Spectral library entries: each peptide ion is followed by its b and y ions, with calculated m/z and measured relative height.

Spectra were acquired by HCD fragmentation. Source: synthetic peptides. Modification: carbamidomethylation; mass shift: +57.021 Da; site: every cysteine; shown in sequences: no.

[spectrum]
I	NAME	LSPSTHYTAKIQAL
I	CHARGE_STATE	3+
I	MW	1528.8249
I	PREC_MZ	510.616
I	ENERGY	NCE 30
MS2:
(132.102,12%) (y_1)
(201.123,45%) (b_2)
(203.139,7%) (y_2)
(331.198,7%) (y_3)
(385.208,2%) (b_4)
(522.795,9%) (y_9²⁺)
(543.783,3%) (b_10²⁺)
(572.377,6%) (y_5)
(573.319,7%) (y_10²⁺)
(616.835,17%) (y_11²⁺)
(643.414,7%) (y_6)
(665.362,100%) (y_12²⁺)
(708.878,23%) (y_13²⁺)
(744.461,13%) (y_7)
(907.525,10%) (y_8)
(1044.584,4%) (y_9)

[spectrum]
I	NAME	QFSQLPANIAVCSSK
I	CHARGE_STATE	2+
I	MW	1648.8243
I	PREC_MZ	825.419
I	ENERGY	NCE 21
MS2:
(234.145,1%) (y_2)
(276.134,10%) (b_2)
(321.177,2%) (y_3)
(363.166,4%) (b_3)
(481.208,10%) (y_4)
(491.225,6%) (b_4)
(523.769,4%) (y_10²⁺)
(580.276,4%) (y_5)
(604.309,32%) (b_5)
(651.313,9%) (y_6)
(687.856,3%) (y_13²⁺)
(764.397,2%) (y_7)
(772.399,1%) (b_7)
(878.440,3%) (y_8)
(949.477,2%) (y_9)
(999.526,2%) (b_9)
(1046.530,100%) (y_10)
(1070.563,1%) (b_10)
(1159.614,11%) (y_11)
(1169.631,3%) (b_11)
(1287.673,3%) (y_12)
(1374.705,8%) (y_13)

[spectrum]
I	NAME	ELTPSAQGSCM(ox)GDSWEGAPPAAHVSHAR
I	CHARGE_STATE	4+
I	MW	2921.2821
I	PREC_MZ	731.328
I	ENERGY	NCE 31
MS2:
(175.119,2%) (y_1)
(243.134,9%) (b_2)
(344.182,4%) (b_3)
(348.190,3%) (y_10³⁺)
(353.691,2%) (y_6²⁺)
(470.247,6%) (y_4)
(473.254,14%) (y_9²⁺)
(521.781,100%) (y_10²⁺)
(557.299,4%) (y_11²⁺)
(569.315,4%) (y_5)
(585.810,22%) (y_12²⁺)
(650.331,14%) (y_13²⁺)
(706.374,8%) (y_6)
(727.362,2%) (b_7)
(743.371,5%) (y_14²⁺)
(777.411,4%) (y_7)
(786.887,3%) (y_15²⁺)
(848.449,3%) (y_8)
(872.911,2%) (y_17²⁺)
(945.501,15%) (y_9)
(1042.554,20%) (y_10)
(1170.613,2%) (y_12)

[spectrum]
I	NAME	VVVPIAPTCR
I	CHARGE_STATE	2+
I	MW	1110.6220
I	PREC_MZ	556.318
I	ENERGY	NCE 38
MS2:
(175.119,6%) (y_1)
(199.144,69%) (b_2)
(298.213,2%) (b_3)
(302.647,1%) (y_5²⁺)
(335.150,2%) (y_2)
(407.716,12%) (y_7²⁺)
(436.197,2%) (y_3)
(533.250,40%) (y_4)
(604.287,68%) (y_5)
(717.371,25%) (y_6)
(814.424,100%) (y_7)
(913.492,10%) (y_8)